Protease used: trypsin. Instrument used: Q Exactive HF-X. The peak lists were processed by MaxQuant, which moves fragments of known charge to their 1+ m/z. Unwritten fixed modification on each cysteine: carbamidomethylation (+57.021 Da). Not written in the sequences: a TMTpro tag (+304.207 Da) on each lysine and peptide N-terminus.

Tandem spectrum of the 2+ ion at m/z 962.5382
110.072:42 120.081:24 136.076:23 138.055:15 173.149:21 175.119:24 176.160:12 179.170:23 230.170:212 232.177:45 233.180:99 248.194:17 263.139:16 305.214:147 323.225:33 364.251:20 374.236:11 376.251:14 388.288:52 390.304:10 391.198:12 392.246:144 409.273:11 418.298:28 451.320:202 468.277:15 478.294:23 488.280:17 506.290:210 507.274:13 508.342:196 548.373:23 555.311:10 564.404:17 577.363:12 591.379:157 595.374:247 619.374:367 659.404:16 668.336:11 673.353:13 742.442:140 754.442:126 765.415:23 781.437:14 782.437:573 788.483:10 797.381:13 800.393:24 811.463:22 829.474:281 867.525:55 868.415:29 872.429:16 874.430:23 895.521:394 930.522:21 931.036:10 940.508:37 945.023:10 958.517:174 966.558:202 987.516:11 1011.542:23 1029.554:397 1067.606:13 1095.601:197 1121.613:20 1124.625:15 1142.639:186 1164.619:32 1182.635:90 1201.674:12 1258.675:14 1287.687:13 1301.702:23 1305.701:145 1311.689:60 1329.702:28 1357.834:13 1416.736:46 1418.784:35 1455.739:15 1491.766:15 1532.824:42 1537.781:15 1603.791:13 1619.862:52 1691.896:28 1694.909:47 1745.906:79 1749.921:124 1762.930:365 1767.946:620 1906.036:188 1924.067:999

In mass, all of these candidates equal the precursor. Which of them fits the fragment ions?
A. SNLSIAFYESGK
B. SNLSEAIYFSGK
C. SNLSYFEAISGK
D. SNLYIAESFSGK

D; SNLYIAESFSGK. In terms of matched b and y ions, the counts are 11 for A, 13 for B, 11 for C and 21 for D.

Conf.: 0.99
Peak annotations: y1 (451.320) | y2 (508.342) | y3 (595.374) | y4 (742.442) | y5 (829.474) | y6 (958.517) | y7 (1029.554) | y8 (1142.639) | y9 (1305.701) | y10 (1418.784) | y11 (1532.824) | b1 (392.246) | b2 (506.290) | b3 (619.374) | b4 (782.437) | b5 (895.521) | b6 (966.558) | b7 (1095.601) | b8 (1182.635) | b9 (1329.702) | b10 (1416.736) | y3-H2O (577.363) | y5-H2O (811.463) | y6-H2O (940.508) | y7-H2O (1011.542) | y8-H2O (1124.625) | y9-H2O (1287.687) | b2-H2O (488.280) | b4-NH3 (765.415) | b8-H2O (1164.619) | b9-H2O (1311.689) | b11-H2O (1455.739) | a1 (364.251) | a2 (478.294) | a3 (591.379) | a4 (754.442) | a5 (867.525) | a7 (1067.606) | a9 (1301.702) | parent (1924.067) | int. NLY (391.198) | immonium F (120.081) | immonium Y (136.076) | whole tag (305.214)